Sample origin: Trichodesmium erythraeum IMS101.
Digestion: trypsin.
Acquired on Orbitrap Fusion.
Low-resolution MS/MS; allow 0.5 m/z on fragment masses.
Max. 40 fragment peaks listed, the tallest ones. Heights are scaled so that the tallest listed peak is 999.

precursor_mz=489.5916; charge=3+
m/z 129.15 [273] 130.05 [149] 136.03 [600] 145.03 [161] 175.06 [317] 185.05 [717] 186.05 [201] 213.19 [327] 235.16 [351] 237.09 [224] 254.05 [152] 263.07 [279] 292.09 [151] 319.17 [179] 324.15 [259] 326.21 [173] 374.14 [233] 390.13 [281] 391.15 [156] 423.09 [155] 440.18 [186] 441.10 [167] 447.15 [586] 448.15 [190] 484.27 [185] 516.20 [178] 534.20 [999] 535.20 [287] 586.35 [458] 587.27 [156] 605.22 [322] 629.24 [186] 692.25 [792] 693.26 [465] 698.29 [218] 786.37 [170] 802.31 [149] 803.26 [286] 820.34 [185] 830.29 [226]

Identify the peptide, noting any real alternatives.
#1 LVVATYQSASGAGSR	0.99

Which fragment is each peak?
{"136.03": "immonium Y", "175.06": "y1", "185.05": "a2", "213.19": "b2", "319.17": "y3", "390.13": "y4", "447.15": "y5", "448.15": "y5+i", "484.27": "b5", "516.20": "y6-18", "534.20": "y6", "535.20": "y6+i", "605.22": "y7", "629.24": "b6-18", "692.25": "y8", "693.26": "y8+i", "802.31": "y9-18", "803.26": "y9-17", "820.34": "y9"}

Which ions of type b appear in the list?
b2 and b5.

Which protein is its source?
Aspartate-semialdehyde dehydrogenase (asd, Q118P3), residues 151 to 165.

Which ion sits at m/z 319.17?
The signal at m/z 319.17 corresponds to y3, namely the last 3 residues (GSR), charge 1+.